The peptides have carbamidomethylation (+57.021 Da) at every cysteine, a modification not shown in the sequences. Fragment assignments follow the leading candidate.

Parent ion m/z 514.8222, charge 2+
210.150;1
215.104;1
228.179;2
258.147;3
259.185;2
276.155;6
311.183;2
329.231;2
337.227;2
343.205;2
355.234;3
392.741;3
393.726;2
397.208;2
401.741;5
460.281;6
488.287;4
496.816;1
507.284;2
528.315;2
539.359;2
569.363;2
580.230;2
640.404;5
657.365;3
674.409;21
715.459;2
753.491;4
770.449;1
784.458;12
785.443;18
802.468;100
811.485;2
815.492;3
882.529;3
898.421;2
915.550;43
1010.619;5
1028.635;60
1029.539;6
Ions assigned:
* 276.155 = y2
* 460.281 = y4
* 674.409 = y5
* 802.468 = y6
* 401.741 = y6(2+)
* 915.550 = y7
* 355.234 = b3
* 569.363 = b4
* 640.404 = b5
* 753.491 = b6
* 882.529 = b7
* 258.147 = y2-H2O
* 784.458 = y6-H2O
* 785.443 = y6-NH3
* 337.227 = b3-H2O
* 1028.635 = p
Peptide matches:
1. IIQK(+86.04)ALEK [0.60]
2. LLQK(+86.04)ALEK [0.25]
Measured neutral mass: 1027.630 Da

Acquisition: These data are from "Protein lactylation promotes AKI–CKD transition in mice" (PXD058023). The sample was sourced from Mus musculus. The sample: material: kidney. The sample was digested using trypsin. For these measurements the instrument was timsTOF Pro. Processing: isotope clusters collapsed and converted to charge 1; other peaks left as measured.